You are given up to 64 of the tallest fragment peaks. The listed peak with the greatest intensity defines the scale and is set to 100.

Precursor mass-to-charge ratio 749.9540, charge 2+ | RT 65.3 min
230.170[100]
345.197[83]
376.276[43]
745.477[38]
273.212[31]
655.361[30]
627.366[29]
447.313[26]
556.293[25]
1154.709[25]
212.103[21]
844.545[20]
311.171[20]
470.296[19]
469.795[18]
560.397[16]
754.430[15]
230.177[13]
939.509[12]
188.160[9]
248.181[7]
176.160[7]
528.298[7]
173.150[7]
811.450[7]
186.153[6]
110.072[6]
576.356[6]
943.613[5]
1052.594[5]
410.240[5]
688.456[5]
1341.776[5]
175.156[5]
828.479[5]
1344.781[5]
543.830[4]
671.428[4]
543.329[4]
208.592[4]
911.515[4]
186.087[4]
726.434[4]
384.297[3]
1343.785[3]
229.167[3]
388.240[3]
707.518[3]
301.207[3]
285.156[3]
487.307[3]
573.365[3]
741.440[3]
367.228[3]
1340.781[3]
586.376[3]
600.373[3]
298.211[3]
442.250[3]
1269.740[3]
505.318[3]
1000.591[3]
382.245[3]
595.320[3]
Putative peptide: (+229.16)-DPNVVGQLAK(+229.16), very strong, 99%
Molecular formula: C61[13C]8H117N15[15N]2O19 | Precursor error: +0.9 ppm | Matched intensity: 73% | Cleavages seen: 9 of 9 | Protein's organism: Homo sapiens | Stretches of unproven order: none
Assigned peaks: 186.087 (int. GQ), 212.103 (int. PN), 230.170 (intact tag), 285.156 (int. VGQ), 311.171 (int. PNV), 345.197 (b(1)), 376.276 (y(1)), 410.240 (int. PNVV), 442.250 (b(2)), 447.313 (y(2)), 528.298 (a(3)), 556.293 (b(3)), 560.397 (y(3)), 595.320 (int. PNVVGQ), 627.366 (a(4)), 655.361 (b(4)), 671.428 (y(4)-17), 688.456 (y(4)), 726.434 (a(5)), 741.440 (p-17^2), 745.477 (y(5)), 754.430 (b(5)), 811.450 (b(6)), 844.545 (y(6)), 911.515 (a(7)), 939.509 (b(7)), 943.613 (y(7)), 1052.594 (b(8)), 1154.709 (y(9))

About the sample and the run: The sample analysed here came from Homo sapiens. Sample details: run type: fraction series; material: cells; fraction: 4. Digestion was done with trypsin. Measured on Q Exactive HF (HCD).